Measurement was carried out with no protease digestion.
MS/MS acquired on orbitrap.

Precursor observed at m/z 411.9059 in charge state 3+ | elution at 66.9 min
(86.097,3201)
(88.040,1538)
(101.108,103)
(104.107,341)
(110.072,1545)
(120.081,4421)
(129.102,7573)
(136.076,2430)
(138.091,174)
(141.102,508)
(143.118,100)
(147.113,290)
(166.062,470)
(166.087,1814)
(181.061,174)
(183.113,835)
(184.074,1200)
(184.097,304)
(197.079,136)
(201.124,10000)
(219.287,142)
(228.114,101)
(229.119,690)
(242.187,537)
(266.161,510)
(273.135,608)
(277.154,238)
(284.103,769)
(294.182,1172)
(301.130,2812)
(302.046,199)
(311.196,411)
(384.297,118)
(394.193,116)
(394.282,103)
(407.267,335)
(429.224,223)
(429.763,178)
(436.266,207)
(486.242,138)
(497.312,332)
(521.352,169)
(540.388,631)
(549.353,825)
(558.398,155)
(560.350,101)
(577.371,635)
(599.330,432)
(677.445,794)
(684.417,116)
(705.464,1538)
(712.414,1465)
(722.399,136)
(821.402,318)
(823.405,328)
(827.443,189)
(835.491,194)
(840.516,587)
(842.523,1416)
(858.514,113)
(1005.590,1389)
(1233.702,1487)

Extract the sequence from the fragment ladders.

The precursor has m/z 411.9059 and charge 3+, which gives a neutral mass of 1232.696 Da.

y series, C-terminal end first, starting from the mass of water plus a proton (19.018):
y1 166.087: +147.069 = F
y2 294.182: +128.095 = K
y3 407.267: +113.085 = L/I
y5 577.371: +170.104 = a mass that would fit A + V, or G + L/I
y6 705.464: +128.093 = K
y7 842.523: +137.059 = H
y8 1005.590: +163.067 = Y
Subtract the last y ion from the whole peptide (MH+): 228.11 = a mass that would fit D + L/I, or E + V, or M + P

The b-ion series, read from the N-terminus, with a start of 1.007 (one proton):
b2 229.119: +228.112 = a mass that would fit D + L/I, or E + V, or M + P
b(n) 827.443: +598.324 = residues left unassigned
MH+ minus water minus the last b ion: 388.25 = residues left unassigned

Putting the steps together: [228.112]YHK[170.104]LKF. This is not a full sequence. Mass does not tell L from I, so L stands for either.

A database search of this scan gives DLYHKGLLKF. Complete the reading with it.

DL accounts for the 228.112 gap (calc. 228.111).
GL accounts for the 170.104 gap (calc. 170.106).
The whole peptide comes to 1232.692 Da, against 1232.696 measured.

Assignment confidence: secure, 99%
Fragment matches: y1 at 166.09, y2 at 294.18, y3 at 407.27, y5 at 577.37, y6 at 705.46, y7 at 842.52, y8 at 1005.59, b2 at 229.12, b7 at 827.44, y2-NH3 at 277.15, y5-NH3 at 560.35, a1 at 88.04, a2 at 201.12, precursor at 1233.70, internal LK at 242.19, internal HK at 266.16, internal YH-CO at 273.14, internal YH at 301.13, internal YHK at 429.22, internal HKGL at 436.27, immonium L/I at 86.10, immonium K at 101.11, immonium H at 110.07, immonium F at 120.08, immonium Y at 136.08